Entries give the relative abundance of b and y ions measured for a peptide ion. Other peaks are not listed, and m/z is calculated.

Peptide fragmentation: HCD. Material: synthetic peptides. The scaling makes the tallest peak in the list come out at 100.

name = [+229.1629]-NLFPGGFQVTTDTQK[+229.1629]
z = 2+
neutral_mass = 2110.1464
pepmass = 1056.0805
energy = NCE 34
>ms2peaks
- [344.213,35.01] [b1+]
- [376.276,17.00] [y1+]
- [457.297,72.02] [b2+]
- [504.334,8.00] [y2+]
- [604.366,100.00] [b3+]
- [605.382,52.00] [y3+]
- [701.418,3.00] [b4+]
- [720.409,8.00] [y4+]
- [754.401,10.00] [y12++]
- [758.440,4.00] [b5+]
- [815.461,5.00] [b6+]
- [821.457,10.00] [y5+]
- [827.936,3.00] [y13++]
- [922.504,20.00] [y6+]
- [962.530,4.00] [b7+]
- [1021.573,9.00] [y7+]
- [1090.588,6.00] [b8+]
- [1149.631,6.00] [y8+]
- [1189.657,5.00] [b9+]
- [1290.704,2.00] [b10+]
- [1296.700,3.00] [y9+]
- [1353.721,5.00] [y10+]
- [1410.743,5.00] [y11+]
- [1506.779,7.00] [b12+]
- [1507.795,41.99] [y12+]
- [1654.864,4.00] [y13+]
//

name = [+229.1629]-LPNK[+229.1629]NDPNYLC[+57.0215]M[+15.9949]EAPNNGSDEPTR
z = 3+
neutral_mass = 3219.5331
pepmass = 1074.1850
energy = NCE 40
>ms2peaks
- [175.119,14.00] [y1+]
- [343.254,48.00] [b1+]
- [373.219,37.01] [y3+]
- [440.307,2.00] [b2+]
- [456.308,2.00] [b4++]
- [502.262,42.99] [y4+]
- [513.329,4.00] [b5++]
- [554.350,3.00] [b3+]
- [570.843,100.00] [b6++]
- [617.289,4.00] [y5+]
- [619.369,3.00] [b7++]
- [676.390,21.00] [b8++]
- [704.321,3.00] [y6+]
- [757.922,13.00] [b9++]
- [761.342,7.00] [y7+]
- [814.464,7.00] [b10++]
- [875.385,5.00] [y8+]
- [894.479,5.00] [b11++]
- [989.428,5.00] [y9+]
- [1025.651,3.00] [b5+]
- [1086.481,38.99] [y10+]
- [1140.678,15.00] [b6+]
- [1157.518,16.00] [y11+]
- [1173.585,2.00] [b16++]
- [1286.561,6.00] [y12+]
- [1351.773,2.00] [b8+]
//

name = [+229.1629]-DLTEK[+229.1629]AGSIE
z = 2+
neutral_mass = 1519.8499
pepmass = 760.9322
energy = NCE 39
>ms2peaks
- [148.060,4.00] [y1+]
- [261.145,3.00] [y2+]
- [345.197,100.00] [b1+]
- [458.281,34.01] [b2+]
- [523.318,35.01] [b5++]
- [558.837,22.00] [b6++]
- [559.329,34.01] [b3+]
- [587.348,35.01] [b7++]
- [630.864,73.00] [b8++]
- [687.406,18.01] [b9++]
- [688.371,37.01] [b4+]
- [833.493,18.99] [y6+]
- [962.536,12.00] [y7+]
- [1063.583,13.00] [y8+]
- [1176.667,9.00] [y9+]
//

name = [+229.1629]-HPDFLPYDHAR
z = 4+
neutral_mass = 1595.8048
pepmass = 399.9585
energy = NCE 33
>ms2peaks
- [175.119,27.00] [y1+]
- [184.118,10.00] [b1++]
- [192.111,23.00] [y3++]
- [232.645,1.00] [b2++]
- [246.156,37.01] [y2+]
- [249.625,5.00] [y4++]
- [290.158,83.01] [b3++]
- [331.156,5.00] [y5++]
- [363.692,64.99] [b4++]
- [367.229,100.00] [b1+]
- [379.683,52.00] [y6++]
- [383.215,81.01] [y3+]
- [410.868,4.00] [y10+++]
- [420.234,16.00] [b5++]
- [436.225,3.00] [y7++]
- [498.242,47.00] [y4+]
- [579.309,26.00] [b3+]
- [661.305,32.01] [y5+]
- [726.377,23.00] [b4+]
- [758.358,54.00] [y6+]
- [839.461,6.00] [b5+]
- [871.442,3.00] [y7+]
//

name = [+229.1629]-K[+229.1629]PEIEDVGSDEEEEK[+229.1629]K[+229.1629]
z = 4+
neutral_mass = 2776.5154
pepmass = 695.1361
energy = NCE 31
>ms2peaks
- [376.276,50.00] [y1+]
- [585.842,100.00] [b6++]
- [625.356,50.00] [y6++]
- [754.896,50.00] [y9++]
//